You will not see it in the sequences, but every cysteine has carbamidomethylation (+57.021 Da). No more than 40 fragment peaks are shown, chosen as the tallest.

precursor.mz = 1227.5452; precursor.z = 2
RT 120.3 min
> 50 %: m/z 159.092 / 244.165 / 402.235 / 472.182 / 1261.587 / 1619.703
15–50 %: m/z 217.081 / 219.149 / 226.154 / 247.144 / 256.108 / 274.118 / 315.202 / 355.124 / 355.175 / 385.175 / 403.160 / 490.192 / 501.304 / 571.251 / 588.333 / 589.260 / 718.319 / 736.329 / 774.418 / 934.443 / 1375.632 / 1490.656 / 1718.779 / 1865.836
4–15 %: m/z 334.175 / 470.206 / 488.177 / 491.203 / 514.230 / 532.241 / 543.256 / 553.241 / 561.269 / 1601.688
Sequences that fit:
1. TDWSVFVEDNPTECWSVSAPK	99%
PTMs: only the fixed ones
Chemical formula: C109H156N26O37S
Calculated monoisotopic mass: 2453.0845 Da
Mass error: -3.5 ppm
Share of listed intensity explained: 88%
Bond coverage: 16 of 20
Protein match: Invasion associated family protein (SPO3348, Q5LN64)
Location: 38-58
Order taken from the database: T1-D2, P11-E13, P20-K21
Interpreted peaks:
| m/z | ion |
|---|---|
| 159.092 | imm W |
| 244.165 | y2 |
| 1261.587 | y11 |
| 472.182 | b4-H2O |
| 1619.703 | y14 |
| 402.235 | y4 |
| 571.251 | b5-H2O |
| 1865.836 | y16 |
| 1490.656 | y13 |
| 1375.632 | y12 |
| 934.443 | y8 |
| 588.333 | y6 |
| 1718.779 | y15 |
| 403.160 | b3 |
| 490.192 | b4 |
| 217.081 | b2 |
| 256.108 | int(WS-H2O) |
| 315.202 | y3 |
| 736.329 | b6 |
| 274.118 | int(WS) |
| 774.418 | y7 |
| 589.260 | b5 |
| 718.319 | b6-H2O |
| 247.144 | int(VF) |
| 501.304 | y5 |
| 219.149 | int(VF-CO) |
| 226.154 | y2-H2O |
| 334.175 | int(SVF) |
| 488.177 | int(PTEC) |
| 561.269 | a5 |
| 1601.688 | y14-H2O |

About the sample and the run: The study's record names Alteromonas macleodii and Ruegeria pomeroyi DSS-3. Sample details: strain: DSS-3; material: cells; medium: glucose + acetate. Digestion enzyme: trypsin. Recorded on Orbitrap Fusion.